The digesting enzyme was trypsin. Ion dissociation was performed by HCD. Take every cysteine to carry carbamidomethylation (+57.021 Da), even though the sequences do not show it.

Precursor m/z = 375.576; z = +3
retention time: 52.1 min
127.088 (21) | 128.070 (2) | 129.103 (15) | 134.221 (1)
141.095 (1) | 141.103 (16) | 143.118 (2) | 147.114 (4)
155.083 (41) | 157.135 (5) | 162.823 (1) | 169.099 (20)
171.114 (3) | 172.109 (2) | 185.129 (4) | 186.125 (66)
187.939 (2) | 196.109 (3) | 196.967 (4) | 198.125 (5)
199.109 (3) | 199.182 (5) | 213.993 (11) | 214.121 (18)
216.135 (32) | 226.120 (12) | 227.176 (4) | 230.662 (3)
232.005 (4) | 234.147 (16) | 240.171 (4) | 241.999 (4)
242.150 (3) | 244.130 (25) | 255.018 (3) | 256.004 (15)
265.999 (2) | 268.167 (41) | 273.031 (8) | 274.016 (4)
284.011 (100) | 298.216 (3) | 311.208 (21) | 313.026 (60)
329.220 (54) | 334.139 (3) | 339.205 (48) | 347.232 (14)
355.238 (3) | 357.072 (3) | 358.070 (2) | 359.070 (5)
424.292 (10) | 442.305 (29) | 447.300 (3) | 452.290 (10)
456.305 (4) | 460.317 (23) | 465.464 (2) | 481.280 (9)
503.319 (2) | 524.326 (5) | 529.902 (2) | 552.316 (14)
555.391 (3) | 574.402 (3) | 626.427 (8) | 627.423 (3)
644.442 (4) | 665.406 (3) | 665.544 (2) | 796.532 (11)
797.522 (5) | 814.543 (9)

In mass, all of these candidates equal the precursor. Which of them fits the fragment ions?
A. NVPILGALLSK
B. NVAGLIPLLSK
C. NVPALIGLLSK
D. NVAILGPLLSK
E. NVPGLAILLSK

The answer is NVPGLAILLSK, option E. Matching the b and y ions to the spectrum gives 9 for A, 8 for B, 9 for C, 8 for D and 12 for E.

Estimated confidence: 99%
Explained peaks:
186.125  a2
329.220  y3-H2O
339.205  internal-PGLA
268.167  internal-PGL
216.135  y2-H2O
442.305  y4-H2O
460.317  y4
214.121  b2
234.147  y2
129.103  y1-H2O
552.316  b6
347.232  y3
796.532  y8-H2O
452.290  internal-PGLAI
481.280  b5
814.543  y8
626.427  y6-H2O
797.522  y8-NH3
524.326  a6
456.305  y9++
147.114  y1
644.442  y6
242.150  internal-GLA
355.238  internal-GLAI
665.406  b7
555.391  y5-H2O
298.216  internal-LAI
196.109  b2-H2O
230.662  y4++
447.300  y9-H2O++